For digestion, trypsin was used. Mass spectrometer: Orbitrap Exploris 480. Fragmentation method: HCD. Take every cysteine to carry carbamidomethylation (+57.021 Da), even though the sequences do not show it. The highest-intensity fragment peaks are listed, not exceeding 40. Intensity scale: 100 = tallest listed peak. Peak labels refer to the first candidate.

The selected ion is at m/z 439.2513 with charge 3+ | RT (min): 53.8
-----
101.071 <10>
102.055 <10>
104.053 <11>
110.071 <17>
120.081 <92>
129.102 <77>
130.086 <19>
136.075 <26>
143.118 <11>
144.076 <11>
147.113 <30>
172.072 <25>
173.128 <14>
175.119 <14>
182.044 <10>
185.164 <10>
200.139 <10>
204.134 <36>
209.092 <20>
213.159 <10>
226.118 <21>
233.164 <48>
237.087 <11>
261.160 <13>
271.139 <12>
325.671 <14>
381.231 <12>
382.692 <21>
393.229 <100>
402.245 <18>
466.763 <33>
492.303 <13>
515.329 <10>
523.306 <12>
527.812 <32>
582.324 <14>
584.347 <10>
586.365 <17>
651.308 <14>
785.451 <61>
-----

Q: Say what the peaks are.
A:
147.11: y1
204.13: y2
785.45: y7
393.23: y7 2+
466.76: y8 2+
523.31: y9 2+
172.07: b2
271.14: b3
129.10: y1-H2O
130.09: y1-NH3
144.08: a2
185.16: int. VL-CO
213.16: int. VL
226.12: int. PQ
233.16: int. LF-CO
261.16: int. LF
582.32: int. PQKID
101.07: Imm-Q
120.08: Imm-F

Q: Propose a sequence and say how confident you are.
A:
  NGVLFPQKIDGK [0.99]

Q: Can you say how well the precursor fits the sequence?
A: Expected m/z 439.2505; deviation +1.9 ppm.

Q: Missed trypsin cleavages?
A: 1, located after K8.